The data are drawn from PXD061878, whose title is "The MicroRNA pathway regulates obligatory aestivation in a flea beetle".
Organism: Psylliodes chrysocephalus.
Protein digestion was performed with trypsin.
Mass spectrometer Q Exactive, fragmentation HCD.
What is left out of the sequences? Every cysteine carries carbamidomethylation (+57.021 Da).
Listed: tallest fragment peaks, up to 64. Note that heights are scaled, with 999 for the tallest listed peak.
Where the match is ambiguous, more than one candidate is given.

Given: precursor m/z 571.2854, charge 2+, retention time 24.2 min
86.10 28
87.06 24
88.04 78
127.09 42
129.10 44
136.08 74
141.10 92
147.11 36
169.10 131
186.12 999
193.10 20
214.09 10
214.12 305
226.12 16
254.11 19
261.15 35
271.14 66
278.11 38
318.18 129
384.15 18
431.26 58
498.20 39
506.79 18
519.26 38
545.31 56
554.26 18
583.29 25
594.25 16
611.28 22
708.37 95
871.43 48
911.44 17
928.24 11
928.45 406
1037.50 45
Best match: NVGYYNIGNK
Confidence: very strong
Modifications: none; Matched intensity: 81%; Bonds covered: 8 of 9; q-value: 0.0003; From protein: PDZ and LIM domain protein Zasp (PSYICH_LOCUS8488, A0A9P0CZ39); Location: 276-285; Neutral mass: 1140.556 Da; Order not fixed by the main ion series: N1-V2
Peak assignments: 86.10 -> immonium L/I, 87.06 -> a1+, 129.10 -> y1-H2O+, 136.08 -> immonium Y, 147.11 -> y1+, 186.12 -> a2+, 214.12 -> b2+, 254.11 -> b3-NH3+, 261.15 -> y2+, 271.14 -> b3+, 278.11 -> int YN, 318.18 -> y3+, 384.15 -> int GYY, 431.26 -> y4+, 498.20 -> int GYYN, 545.31 -> y5+, 554.26 -> int YYNI, 708.37 -> y6+, 871.43 -> y7+, 928.45 -> y8+